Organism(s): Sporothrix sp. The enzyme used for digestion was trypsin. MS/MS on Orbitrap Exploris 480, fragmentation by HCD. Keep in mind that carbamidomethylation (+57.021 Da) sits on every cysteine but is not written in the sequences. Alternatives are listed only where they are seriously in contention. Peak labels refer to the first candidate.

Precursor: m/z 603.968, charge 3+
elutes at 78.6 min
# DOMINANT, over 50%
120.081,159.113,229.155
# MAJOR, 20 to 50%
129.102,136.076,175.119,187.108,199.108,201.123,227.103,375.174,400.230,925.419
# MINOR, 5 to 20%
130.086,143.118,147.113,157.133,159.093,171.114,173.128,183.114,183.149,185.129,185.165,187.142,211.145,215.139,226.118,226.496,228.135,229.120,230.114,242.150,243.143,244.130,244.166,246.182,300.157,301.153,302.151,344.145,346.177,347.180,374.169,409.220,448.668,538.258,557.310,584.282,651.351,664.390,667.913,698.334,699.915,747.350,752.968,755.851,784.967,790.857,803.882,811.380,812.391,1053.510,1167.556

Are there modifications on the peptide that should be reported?
Modifications to report: none.

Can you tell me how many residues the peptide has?
Residue count: 15.

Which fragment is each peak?
ion	m/z
y1 +R	175.119
y3 +SF	409.220
y4 +E	538.258
y5 +L	651.351
y6 +C	811.380
y7 +N	925.419
y8 +K	1053.510
y9 +N	1167.556
y9^2+	584.282
y11^2+ +DI	698.334
y12^2+ +D	755.851
y13^2+ +L	812.391
b2 +SV	187.108
y12-NH3^2+	747.350
y13-NH3^2+	803.882
a2	159.113
LDD internal	344.145
imm F	120.081

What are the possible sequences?
SVLDDINKNCLESFR - 0.99

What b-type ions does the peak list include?
b2.

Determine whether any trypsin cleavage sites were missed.
The sequence shows 1: after K8.

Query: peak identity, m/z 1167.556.
m/z 1167.556 = y9; the last 9 residues (NKNCLESFR), charge 1+.